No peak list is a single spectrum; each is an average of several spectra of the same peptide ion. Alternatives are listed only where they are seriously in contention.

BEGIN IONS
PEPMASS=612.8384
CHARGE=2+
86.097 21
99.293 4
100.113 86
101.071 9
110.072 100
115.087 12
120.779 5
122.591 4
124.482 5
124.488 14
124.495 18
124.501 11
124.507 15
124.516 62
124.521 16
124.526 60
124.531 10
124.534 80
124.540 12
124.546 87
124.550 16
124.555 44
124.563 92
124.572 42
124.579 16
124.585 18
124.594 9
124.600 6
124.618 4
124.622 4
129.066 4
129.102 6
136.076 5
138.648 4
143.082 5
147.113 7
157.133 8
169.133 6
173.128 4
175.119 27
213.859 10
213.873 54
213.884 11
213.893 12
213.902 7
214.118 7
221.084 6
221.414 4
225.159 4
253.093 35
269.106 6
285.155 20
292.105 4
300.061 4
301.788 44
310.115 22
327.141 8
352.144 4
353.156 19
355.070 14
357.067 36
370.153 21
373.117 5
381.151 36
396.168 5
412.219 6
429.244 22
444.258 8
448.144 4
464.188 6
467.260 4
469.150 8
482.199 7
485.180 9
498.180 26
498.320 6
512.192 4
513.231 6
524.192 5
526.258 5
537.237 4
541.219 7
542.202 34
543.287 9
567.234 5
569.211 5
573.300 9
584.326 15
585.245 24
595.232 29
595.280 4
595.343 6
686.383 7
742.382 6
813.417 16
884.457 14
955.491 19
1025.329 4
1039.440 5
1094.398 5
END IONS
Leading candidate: AAI[+14.0157]AAAQANPNAK, 90%
Mods: methylation on I3; Monoisotopic mass: 1223.6622 Da; Intensity explained: 9%; Backbone bonds with an ion: 8 of 12; Protein match: Fumarate reductase flavoprotein subunit (frdA, P00363)
Assigned peaks:
  147.113 y1
  429.244 y4
  543.287 y5
  742.382 y7
  813.417 y8
  884.457 y9
  955.491 y10
  143.082 b2
  129.102 y1-H2O
  412.219 y4-NH3
  526.258 y5-NH3
  115.087 a2
  86.097 imm(L/I)
  101.071 imm(Q)

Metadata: Source organism: Escherichia coli. The peptide ions were fragmented by HCD.